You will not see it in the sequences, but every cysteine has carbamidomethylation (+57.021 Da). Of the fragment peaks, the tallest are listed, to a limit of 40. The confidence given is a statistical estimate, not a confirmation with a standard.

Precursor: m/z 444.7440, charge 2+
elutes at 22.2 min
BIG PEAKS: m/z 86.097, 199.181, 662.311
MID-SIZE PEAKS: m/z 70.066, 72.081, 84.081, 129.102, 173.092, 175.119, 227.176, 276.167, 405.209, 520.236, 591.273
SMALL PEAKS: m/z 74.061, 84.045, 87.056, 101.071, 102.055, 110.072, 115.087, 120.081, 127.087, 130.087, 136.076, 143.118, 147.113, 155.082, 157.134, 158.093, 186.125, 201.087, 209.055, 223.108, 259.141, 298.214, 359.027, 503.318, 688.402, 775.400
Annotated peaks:
  175.119 y1
  276.167 y2
  405.209 y3
  520.236 y4
  591.273 y5
  662.311 y6
  775.400 y7
  227.176 b2
  298.214 b3
  158.093 y1-NH3
  259.141 y2-NH3
  199.181 a2
  74.061 T immonium
  84.045 E-H2O immonium
  86.097 L/I immonium
  102.055 E immonium
Putative peptide: LIAADETR
ID confidence: 99%
Mods: none | Error: +2.5 ppm | Matched intensity: 75% | Neutral mass: 887.473 Da | Order not shown by the fragments: none

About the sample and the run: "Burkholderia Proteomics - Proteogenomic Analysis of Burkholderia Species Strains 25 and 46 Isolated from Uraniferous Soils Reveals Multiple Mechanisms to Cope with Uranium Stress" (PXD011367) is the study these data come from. The sample comes from Burkholderia sp. H5.7(2011). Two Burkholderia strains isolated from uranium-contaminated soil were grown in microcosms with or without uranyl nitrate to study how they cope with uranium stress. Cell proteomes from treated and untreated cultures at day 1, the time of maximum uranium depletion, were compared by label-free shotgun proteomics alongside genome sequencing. Sample conditions: strain: SRS-46; genome: SAMN08567954; material: cells; treatment: uranyl nitrate; dose: 1000 µM uranium; time: 1 day; medium: 4 M medium with 0.04% yeast extract. Protease for the digest: trypsin. What were the spectra measured on? Q Exactive.